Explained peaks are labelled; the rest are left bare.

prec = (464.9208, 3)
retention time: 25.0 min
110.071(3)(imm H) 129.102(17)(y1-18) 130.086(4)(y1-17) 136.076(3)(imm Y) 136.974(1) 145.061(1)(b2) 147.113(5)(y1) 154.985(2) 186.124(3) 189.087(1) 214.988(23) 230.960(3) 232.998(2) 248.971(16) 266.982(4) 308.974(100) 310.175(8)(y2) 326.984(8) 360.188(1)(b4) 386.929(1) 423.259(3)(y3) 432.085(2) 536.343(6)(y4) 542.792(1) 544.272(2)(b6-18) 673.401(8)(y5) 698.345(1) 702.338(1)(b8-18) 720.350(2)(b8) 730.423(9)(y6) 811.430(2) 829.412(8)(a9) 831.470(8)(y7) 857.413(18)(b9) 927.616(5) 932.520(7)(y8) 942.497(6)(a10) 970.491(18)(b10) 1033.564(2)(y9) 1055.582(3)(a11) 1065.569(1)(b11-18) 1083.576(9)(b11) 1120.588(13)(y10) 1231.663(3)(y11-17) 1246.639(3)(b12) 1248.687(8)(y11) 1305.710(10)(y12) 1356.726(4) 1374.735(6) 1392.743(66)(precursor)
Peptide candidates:
1. SGKSTTTGHLIYK [0.99]
Formula: C61H101N17O20
Share of listed intensity explained: 58%
Bonds covered: 12 of 12
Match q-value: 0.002
Precursor neutral mass: 1391.741 Da
Order not fixed by the main ion series: none

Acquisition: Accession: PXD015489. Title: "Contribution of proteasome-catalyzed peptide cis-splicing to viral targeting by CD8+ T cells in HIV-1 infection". The sample comes from Homo sapiens. Which protease was used? None; the peptides were measured undigested. Instrument used: Orbitrap Fusion Lumos.